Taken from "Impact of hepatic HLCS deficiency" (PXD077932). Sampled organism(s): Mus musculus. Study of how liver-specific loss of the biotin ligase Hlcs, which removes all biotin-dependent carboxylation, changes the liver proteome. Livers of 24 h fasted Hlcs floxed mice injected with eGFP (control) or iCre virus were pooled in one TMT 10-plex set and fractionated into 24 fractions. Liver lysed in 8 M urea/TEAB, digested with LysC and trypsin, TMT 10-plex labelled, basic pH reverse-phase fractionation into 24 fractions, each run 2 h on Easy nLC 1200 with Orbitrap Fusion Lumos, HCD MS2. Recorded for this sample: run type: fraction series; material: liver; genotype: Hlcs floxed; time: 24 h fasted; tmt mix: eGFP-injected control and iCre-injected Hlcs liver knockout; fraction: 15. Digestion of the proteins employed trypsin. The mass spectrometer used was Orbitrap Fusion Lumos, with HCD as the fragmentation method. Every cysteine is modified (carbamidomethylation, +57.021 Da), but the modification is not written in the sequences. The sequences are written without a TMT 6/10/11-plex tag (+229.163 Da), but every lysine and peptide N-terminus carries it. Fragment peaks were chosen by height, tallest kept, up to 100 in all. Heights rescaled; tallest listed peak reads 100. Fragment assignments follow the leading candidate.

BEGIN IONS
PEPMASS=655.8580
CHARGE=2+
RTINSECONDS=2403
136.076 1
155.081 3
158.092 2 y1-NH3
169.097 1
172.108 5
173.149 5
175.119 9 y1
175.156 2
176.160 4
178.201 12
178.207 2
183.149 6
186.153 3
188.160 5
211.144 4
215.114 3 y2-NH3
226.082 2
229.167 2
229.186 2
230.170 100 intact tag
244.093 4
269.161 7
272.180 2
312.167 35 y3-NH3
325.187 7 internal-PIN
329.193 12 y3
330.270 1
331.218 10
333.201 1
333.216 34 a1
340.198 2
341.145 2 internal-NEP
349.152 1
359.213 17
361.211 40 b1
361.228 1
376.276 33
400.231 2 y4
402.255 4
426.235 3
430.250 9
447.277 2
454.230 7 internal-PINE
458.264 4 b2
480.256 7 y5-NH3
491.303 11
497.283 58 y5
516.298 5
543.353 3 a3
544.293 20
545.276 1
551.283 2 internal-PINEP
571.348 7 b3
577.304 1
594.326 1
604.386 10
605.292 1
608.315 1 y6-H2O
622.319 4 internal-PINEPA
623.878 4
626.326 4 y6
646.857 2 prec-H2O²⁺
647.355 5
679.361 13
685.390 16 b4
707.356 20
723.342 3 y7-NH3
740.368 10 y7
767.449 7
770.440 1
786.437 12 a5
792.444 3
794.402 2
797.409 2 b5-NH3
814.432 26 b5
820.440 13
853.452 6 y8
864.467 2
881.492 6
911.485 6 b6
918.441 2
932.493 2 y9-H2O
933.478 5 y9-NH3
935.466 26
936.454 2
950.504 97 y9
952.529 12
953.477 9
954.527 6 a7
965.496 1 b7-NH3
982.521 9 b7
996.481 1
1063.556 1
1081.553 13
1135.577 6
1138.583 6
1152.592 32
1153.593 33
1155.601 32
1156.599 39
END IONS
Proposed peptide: MPINEPAPGR (prob. 99%)
Modified residues: only the fixed ones; Molecular formula: C54[13C]4H96N15[15N]O16S; Calculated mass: 1309.7015 Da; Explained intensity: 52%; Cleavages seen: 8 of 9; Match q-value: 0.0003; From protein: 4-hydroxyphenylpyruvate dioxygenase (Hpd, P49429); Protein's organism: Mus musculus; Observed mass: 1309.701 Da; Residues the ladder does not order: P8-G9
Likely interfering peptide: EANYIDK/2 at m/z 655.87, with 376.276 (y1), 430.250 (b2), 491.303 (y2), 544.293 (b3), 604.386 (y3), 707.356 (b4), 767.449 (y4), 820.440 (b5), 881.492 (y5), 935.466 (b6), 952.529 (y6)